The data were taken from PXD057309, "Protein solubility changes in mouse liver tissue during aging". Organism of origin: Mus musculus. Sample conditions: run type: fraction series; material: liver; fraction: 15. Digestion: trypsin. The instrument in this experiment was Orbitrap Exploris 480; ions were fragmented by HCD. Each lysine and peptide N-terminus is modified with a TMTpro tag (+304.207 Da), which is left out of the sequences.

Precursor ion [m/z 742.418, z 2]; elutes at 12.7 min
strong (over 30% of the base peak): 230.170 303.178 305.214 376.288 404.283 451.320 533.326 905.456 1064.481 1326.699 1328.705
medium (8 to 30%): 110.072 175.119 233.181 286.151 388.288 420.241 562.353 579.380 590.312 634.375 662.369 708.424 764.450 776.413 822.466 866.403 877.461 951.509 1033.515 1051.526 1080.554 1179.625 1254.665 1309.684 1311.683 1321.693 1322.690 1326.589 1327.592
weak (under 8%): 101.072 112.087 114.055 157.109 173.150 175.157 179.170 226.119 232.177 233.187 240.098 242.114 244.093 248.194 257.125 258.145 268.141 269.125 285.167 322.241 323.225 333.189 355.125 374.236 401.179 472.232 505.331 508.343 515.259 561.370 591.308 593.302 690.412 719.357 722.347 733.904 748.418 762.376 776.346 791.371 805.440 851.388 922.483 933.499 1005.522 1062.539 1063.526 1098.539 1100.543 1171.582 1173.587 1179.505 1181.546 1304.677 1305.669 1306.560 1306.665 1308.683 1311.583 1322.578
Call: VEENEQK
ID confidence: confident, 99%
Formula: C51[13C]14H108N12[15N]4O22
Matched intensity: 44%
Backbone bonds with an ion: 6 of 6
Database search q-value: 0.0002
Protein: Protein diaphanous homolog 2 (Diaph2, O70566)
Position in protein: 489-495
Species: Mus musculus
Peak assignments: immonium Q at 101.072; intact tag at 305.214; a1 at 376.288; b1 at 404.283; y1 at 451.320; a2 at 505.331; b2 at 533.326; y2-18 at 561.370; y2-17 at 562.353; y2 at 579.380; a3 at 634.375; b3 at 662.369; y3-18 at 690.412; y3 at 708.424; precursor-17^2 at 733.904; a4 at 748.418; b4 at 776.413; y4-17 at 805.440; y4 at 822.466; a5 at 877.461; b5 at 905.456; y5-18 at 933.499; y5 at 951.509; a6 at 1005.522; b6 at 1033.515; y6-18 at 1062.539; y6-17 at 1063.526; y6 at 1080.554